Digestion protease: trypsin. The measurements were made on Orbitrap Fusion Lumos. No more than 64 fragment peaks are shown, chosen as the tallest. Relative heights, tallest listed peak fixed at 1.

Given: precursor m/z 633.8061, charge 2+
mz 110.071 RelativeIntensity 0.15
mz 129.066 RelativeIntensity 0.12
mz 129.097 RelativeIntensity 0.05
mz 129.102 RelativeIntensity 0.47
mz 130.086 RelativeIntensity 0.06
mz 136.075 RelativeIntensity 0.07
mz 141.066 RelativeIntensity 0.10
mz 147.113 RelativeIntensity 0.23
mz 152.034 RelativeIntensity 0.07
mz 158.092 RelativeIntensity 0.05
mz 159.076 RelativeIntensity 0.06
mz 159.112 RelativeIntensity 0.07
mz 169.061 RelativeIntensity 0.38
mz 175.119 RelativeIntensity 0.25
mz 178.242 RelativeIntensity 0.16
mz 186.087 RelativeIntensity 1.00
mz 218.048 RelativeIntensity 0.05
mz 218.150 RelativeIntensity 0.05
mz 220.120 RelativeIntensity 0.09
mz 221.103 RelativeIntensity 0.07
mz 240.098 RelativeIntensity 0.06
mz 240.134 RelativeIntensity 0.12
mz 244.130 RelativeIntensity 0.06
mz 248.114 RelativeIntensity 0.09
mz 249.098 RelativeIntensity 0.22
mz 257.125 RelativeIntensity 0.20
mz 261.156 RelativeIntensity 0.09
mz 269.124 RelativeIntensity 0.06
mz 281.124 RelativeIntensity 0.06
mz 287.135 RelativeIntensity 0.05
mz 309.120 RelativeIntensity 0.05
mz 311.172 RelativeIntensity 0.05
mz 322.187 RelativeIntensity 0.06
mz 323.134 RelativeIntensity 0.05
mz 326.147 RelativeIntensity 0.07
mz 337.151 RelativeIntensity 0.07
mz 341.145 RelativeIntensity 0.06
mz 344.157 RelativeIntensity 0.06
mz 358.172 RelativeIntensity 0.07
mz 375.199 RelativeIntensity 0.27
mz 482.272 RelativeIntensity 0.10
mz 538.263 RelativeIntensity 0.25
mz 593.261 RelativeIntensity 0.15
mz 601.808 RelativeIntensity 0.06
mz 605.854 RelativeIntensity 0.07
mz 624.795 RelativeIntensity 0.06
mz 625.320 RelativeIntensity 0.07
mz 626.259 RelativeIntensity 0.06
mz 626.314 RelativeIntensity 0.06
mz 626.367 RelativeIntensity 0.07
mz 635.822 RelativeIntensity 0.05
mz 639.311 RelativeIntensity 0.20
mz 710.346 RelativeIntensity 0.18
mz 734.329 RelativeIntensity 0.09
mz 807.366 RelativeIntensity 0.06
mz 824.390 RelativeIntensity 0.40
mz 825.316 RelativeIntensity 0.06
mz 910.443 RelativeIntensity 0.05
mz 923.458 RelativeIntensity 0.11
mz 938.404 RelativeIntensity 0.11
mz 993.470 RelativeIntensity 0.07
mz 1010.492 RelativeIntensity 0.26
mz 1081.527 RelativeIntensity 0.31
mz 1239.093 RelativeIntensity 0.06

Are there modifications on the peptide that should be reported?
The answer is no.

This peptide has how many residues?
It has 12 residues.

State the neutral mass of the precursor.
The value is 1265.598 Da, the product of (m/z − 1.00728) and 2.

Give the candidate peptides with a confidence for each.
GQASVNATYNNK (0.99)

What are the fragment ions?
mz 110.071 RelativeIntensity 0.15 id n/a
mz 129.066 RelativeIntensity 0.12 id n/a
mz 129.097 RelativeIntensity 0.05 id n/a
mz 129.102 RelativeIntensity 0.47 id y1-H2O
mz 130.086 RelativeIntensity 0.06 id y1-NH3
mz 136.075 RelativeIntensity 0.07 id imm(Y)
mz 141.066 RelativeIntensity 0.10 id internal AS-H2O
mz 147.113 RelativeIntensity 0.23 id y1
mz 152.034 RelativeIntensity 0.07 id n/a
mz 158.092 RelativeIntensity 0.05 id a2
mz 159.076 RelativeIntensity 0.06 id internal AS
mz 159.112 RelativeIntensity 0.07 id n/a
mz 169.061 RelativeIntensity 0.38 id b2-NH3
mz 175.119 RelativeIntensity 0.25 id n/a
mz 178.242 RelativeIntensity 0.16 id n/a
mz 186.087 RelativeIntensity 1.00 id b2
mz 218.048 RelativeIntensity 0.05 id n/a
mz 218.150 RelativeIntensity 0.05 id n/a
mz 220.120 RelativeIntensity 0.09 id n/a
mz 221.103 RelativeIntensity 0.07 id n/a
mz 240.098 RelativeIntensity 0.06 id b3-NH3
mz 240.134 RelativeIntensity 0.12 id n/a
mz 244.130 RelativeIntensity 0.06 id y2-NH3
mz 248.114 RelativeIntensity 0.09 id n/a
mz 249.098 RelativeIntensity 0.22 id n/a
mz 257.125 RelativeIntensity 0.20 id b3
mz 261.156 RelativeIntensity 0.09 id y2
mz 269.124 RelativeIntensity 0.06 id internal QAS-H2O
mz 281.124 RelativeIntensity 0.06 id n/a
mz 287.135 RelativeIntensity 0.05 id internal QAS
mz 309.120 RelativeIntensity 0.05 id n/a
mz 311.172 RelativeIntensity 0.05 id n/a
mz 322.187 RelativeIntensity 0.06 id n/a
mz 323.134 RelativeIntensity 0.05 id n/a
mz 326.147 RelativeIntensity 0.07 id b4-H2O
mz 337.151 RelativeIntensity 0.07 id n/a
mz 341.145 RelativeIntensity 0.06 id n/a
mz 344.157 RelativeIntensity 0.06 id b4
mz 358.172 RelativeIntensity 0.07 id y3-NH3
mz 375.199 RelativeIntensity 0.27 id y3
mz 482.272 RelativeIntensity 0.10 id n/a
mz 538.263 RelativeIntensity 0.25 id y4
mz 593.261 RelativeIntensity 0.15 id n/a
mz 601.808 RelativeIntensity 0.06 id n/a
mz 605.854 RelativeIntensity 0.07 id n/a
mz 624.795 RelativeIntensity 0.06 id n/a
mz 625.320 RelativeIntensity 0.07 id n/a
mz 626.259 RelativeIntensity 0.06 id n/a
mz 626.314 RelativeIntensity 0.06 id n/a
mz 626.367 RelativeIntensity 0.07 id n/a
mz 635.822 RelativeIntensity 0.05 id n/a
mz 639.311 RelativeIntensity 0.20 id y5
mz 710.346 RelativeIntensity 0.18 id y6
mz 734.329 RelativeIntensity 0.09 id n/a
mz 807.366 RelativeIntensity 0.06 id y7-NH3
mz 824.390 RelativeIntensity 0.40 id y7
mz 825.316 RelativeIntensity 0.06 id n/a
mz 910.443 RelativeIntensity 0.05 id n/a
mz 923.458 RelativeIntensity 0.11 id y8
mz 938.404 RelativeIntensity 0.11 id n/a
mz 993.470 RelativeIntensity 0.07 id y9-NH3
mz 1010.492 RelativeIntensity 0.26 id y9
mz 1081.527 RelativeIntensity 0.31 id y10
mz 1239.093 RelativeIntensity 0.06 id n/a

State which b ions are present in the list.
b2, b3 and b4.

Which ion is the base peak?
m/z 186.087 corresponds to b2, i.e. the first 2 residues (GQ), charge 1+.

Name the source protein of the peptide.
Polyprenyl synthetase family protein (D2S45_05615, A0A3R8G708), residues 96 to 107; the same sequence is also encoded elsewhere (other genes: 13).